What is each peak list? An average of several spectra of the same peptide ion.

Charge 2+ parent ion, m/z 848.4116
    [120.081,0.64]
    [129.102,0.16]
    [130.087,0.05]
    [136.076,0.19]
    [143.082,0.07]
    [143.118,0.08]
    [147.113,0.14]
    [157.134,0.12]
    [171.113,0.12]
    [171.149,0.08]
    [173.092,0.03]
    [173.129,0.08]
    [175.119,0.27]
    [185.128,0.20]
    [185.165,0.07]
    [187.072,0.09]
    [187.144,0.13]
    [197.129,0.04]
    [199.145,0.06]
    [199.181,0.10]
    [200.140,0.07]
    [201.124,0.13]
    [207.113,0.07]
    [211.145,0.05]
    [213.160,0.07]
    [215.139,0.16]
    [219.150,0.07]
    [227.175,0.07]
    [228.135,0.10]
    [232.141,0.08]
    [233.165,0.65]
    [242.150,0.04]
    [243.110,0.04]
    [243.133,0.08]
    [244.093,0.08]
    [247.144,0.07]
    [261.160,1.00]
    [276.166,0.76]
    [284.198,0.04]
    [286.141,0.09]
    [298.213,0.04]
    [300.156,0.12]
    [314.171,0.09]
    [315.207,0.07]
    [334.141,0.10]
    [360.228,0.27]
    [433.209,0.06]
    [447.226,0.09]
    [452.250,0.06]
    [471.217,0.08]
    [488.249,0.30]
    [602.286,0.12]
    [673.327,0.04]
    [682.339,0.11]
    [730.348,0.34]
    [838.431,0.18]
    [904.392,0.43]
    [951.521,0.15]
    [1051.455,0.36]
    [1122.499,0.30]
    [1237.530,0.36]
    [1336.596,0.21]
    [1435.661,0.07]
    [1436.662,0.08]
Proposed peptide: LFVVDAFC[Propionamide]GANPDTR
Probability: 0.99
Also possible: n/a
Chemical formula: C75H114N20O23S | Explained intensity: 67% | Bonds covered: 12 of 14 | From protein: Phosphoenolpyruvate carboxykinase (ATP) (pckA, P22259) | Residues: 118-132 | Species: Escherichia coli
Explained peaks:
    [120.081,0.64] = immonium F
    [129.102,0.16] = unassigned
    [130.087,0.05] = unassigned
    [136.076,0.19] = unassigned
    [143.082,0.07] = unassigned
    [143.118,0.08] = unassigned
    [147.113,0.14] = unassigned
    [157.134,0.12] = unassigned
    [171.113,0.12] = unassigned
    [171.149,0.08] = internal VV-CO
    [173.092,0.03] = unassigned
    [173.129,0.08] = unassigned
    [175.119,0.27] = y1
    [185.128,0.20] = unassigned
    [185.165,0.07] = unassigned
    [187.072,0.09] = internal DA
    [187.144,0.13] = unassigned
    [197.129,0.04] = unassigned
    [199.145,0.06] = internal VV
    [199.181,0.10] = unassigned
    [200.140,0.07] = unassigned
    [201.124,0.13] = unassigned
    [207.113,0.07] = unassigned
    [211.145,0.05] = unassigned
    [213.160,0.07] = unassigned
    [215.139,0.16] = unassigned
    [219.150,0.07] = internal FV-CO
    [227.175,0.07] = unassigned
    [228.135,0.10] = unassigned
    [232.141,0.08] = unassigned
    [233.165,0.65] = a2
    [242.150,0.04] = unassigned
    [243.110,0.04] = internal GAN
    [243.133,0.08] = unassigned
    [244.093,0.08] = unassigned
    [247.144,0.07] = internal FV
    [261.160,1.00] = b2
    [276.166,0.76] = y2
    [284.198,0.04] = unassigned
    [286.141,0.09] = internal VDA
    [298.213,0.04] = unassigned
    [300.156,0.12] = unassigned
    [314.171,0.09] = internal VVD
    [315.207,0.07] = unassigned
    [334.141,0.10] = internal DAF
    [360.228,0.27] = b3
    [433.209,0.06] = internal VDAF
    [447.226,0.09] = unassigned
    [452.250,0.06] = unassigned
    [471.217,0.08] = y4-NH3
    [488.249,0.30] = y4
    [602.286,0.12] = y5
    [673.327,0.04] = y6
    [682.339,0.11] = unassigned
    [730.348,0.34] = y7
    [838.431,0.18] = unassigned
    [904.392,0.43] = y8
    [951.521,0.15] = unassigned
    [1051.455,0.36] = y9
    [1122.499,0.30] = y10
    [1237.530,0.36] = y11
    [1336.596,0.21] = y12
    [1435.661,0.07] = y13
    [1436.662,0.08] = y13 isotope

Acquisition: The sample under study is from Escherichia coli. Ions fragmented via HCD.